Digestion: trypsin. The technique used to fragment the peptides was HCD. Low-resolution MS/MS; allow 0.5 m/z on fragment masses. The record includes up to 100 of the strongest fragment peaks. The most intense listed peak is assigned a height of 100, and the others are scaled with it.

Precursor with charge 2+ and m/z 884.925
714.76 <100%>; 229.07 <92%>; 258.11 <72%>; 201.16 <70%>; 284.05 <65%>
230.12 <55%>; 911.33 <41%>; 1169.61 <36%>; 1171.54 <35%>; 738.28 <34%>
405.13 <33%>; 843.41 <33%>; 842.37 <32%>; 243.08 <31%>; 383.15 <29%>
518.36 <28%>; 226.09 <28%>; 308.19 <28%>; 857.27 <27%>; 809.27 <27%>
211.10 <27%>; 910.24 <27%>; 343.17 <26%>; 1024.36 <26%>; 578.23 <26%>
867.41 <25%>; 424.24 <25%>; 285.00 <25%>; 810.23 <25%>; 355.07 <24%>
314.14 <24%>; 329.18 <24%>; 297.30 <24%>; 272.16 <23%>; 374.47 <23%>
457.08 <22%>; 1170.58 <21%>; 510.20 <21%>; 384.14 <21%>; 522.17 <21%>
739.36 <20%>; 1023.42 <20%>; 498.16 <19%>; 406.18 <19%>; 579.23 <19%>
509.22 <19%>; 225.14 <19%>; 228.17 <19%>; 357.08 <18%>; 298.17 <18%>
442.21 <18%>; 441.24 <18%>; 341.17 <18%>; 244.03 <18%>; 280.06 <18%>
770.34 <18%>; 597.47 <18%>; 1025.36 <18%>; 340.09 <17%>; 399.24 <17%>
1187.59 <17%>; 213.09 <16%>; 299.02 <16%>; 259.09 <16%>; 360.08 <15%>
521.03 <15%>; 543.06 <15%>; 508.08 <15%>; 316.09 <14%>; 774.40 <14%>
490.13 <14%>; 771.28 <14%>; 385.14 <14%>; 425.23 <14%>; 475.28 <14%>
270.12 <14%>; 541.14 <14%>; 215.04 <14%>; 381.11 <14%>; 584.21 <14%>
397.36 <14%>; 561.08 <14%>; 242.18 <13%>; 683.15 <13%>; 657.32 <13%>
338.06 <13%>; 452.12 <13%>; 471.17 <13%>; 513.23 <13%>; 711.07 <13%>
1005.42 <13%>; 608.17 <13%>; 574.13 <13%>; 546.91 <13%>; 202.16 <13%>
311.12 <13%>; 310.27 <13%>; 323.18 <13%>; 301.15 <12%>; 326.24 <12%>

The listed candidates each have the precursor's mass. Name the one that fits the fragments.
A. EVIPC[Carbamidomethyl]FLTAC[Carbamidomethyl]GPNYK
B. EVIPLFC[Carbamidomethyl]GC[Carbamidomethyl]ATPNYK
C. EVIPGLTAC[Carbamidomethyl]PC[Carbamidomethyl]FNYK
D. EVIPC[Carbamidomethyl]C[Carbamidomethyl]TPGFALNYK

A (EVIPC[Carbamidomethyl]FLTAC[Carbamidomethyl]GPNYK).

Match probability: 99%
Fragment matches:
m/z 714.76: y12++
m/z 229.07: b2
m/z 201.16: a2
m/z 738.28: y6
m/z 405.13: y7++
m/z 809.27: y7
m/z 211.10: b2-H2O
m/z 578.23: y5
m/z 424.24: y3
m/z 314.14: a3
m/z 739.36: y6 isotope
m/z 1023.42: y9
m/z 1005.42: y9-H2O
m/z 310.27: y2